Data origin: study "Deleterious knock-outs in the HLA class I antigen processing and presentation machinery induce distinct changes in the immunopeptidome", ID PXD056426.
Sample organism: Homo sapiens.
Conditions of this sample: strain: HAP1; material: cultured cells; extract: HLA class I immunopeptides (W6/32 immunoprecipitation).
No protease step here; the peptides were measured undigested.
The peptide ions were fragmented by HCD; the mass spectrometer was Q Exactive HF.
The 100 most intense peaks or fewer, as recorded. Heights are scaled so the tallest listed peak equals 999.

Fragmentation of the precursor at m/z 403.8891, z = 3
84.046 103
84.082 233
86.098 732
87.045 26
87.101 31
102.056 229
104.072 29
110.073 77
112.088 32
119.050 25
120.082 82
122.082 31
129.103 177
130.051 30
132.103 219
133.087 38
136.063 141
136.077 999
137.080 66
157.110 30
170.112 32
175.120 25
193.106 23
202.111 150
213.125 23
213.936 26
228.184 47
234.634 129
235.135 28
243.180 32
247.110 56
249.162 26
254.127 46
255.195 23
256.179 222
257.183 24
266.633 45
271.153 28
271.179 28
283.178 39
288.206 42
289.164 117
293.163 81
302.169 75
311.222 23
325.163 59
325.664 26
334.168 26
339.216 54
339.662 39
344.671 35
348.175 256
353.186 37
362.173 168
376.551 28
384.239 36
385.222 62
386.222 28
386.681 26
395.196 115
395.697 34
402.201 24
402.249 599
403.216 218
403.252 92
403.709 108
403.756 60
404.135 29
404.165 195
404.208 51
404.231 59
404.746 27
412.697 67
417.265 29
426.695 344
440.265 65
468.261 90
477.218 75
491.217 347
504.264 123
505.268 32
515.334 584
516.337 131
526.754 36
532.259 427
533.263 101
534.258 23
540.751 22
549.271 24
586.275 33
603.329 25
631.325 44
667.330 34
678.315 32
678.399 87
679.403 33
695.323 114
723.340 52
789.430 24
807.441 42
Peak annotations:
- 84.046: imm E-H2O
- 86.098: imm L/I
- 87.101: imm L/I iso1
- 102.056: imm E
- 112.088: imm R-NH3
- 120.082: b2-NH3++
- 132.103: y1
- 136.077: imm Y
- 137.080: imm Y iso1
- 193.106: b3-H2O++
- 202.111: b3++
- 228.184: a2
- 247.110: int VM(+15.99)
- 256.179: b2
- 257.183: b2 iso1
- 266.633: b4++
- 271.153: int NR
- 271.179: y2-NH3
- 288.206: y2
- 339.216: b3-CH4SO
- 384.239: y3-H2O
- 385.222: y3-NH3
- 386.222: y3-NH3 iso1
- 402.249: y3
- 403.252: y3 iso1
- 468.261: b4-CH4SO
- 504.264: a4
- 505.268: a4 iso1
- 515.334: y4
- 516.337: y4 iso1
- 532.259: b4
- 533.263: b4 iso1
- 534.258: b4 iso2
- 631.325: b5-CH4SO
- 667.330: a5
- 678.399: y5
- 679.403: y5 iso1
- 695.323: b5
- 789.430: y6-H2O
- 807.441: y6
Best match: RVM(+15.99)EYINRL (0.99)
Molecular formula: C52H88N16O15S | Matched intensity: 58% | Cleavages seen: 7 of 8 | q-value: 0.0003 | From protein: Clathrin heavy chain 1 (CLTC, Q00610) | Residues: 1039-1047